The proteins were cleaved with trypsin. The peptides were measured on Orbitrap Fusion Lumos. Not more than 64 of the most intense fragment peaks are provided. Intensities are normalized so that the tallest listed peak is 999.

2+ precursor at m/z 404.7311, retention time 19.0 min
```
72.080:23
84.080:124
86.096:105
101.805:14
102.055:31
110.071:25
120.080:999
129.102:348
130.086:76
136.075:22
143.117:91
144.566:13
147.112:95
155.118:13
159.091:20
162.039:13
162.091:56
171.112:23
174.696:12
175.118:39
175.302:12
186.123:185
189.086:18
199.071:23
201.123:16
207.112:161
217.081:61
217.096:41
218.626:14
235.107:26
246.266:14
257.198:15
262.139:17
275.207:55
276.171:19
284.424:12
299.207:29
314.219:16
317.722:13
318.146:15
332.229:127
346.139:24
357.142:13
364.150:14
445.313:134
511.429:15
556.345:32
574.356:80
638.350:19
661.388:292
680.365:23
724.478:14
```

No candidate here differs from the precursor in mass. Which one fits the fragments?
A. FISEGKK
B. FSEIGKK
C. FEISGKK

Candidate B, FSEIGKK. Compare the matched b and y ions: 4 for A, 8 for B and 4 for C.

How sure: almost certain
Assigned peaks:
120.080  imm(F)
129.102  y1-H2O
661.388  y6
186.123  int(GK)
207.112  a2
445.313  y4
332.229  y3
84.080  imm(K-NH3)
86.096  imm(L/I)
147.112  y1
143.117  int(IG-CO)
574.356  y5
130.086  y1-NH3
217.081  int(SE)
275.207  y2
217.096  b2-H2O
556.345  y5-H2O
102.055  imm(E)
299.207  int(IGK)
235.107  b2
346.139  b3-H2O
199.071  int(SE-H2O)
171.112  int(IG)
189.086  int(SE-CO)
314.219  y3-H2O
257.198  y2-H2O
364.150  b3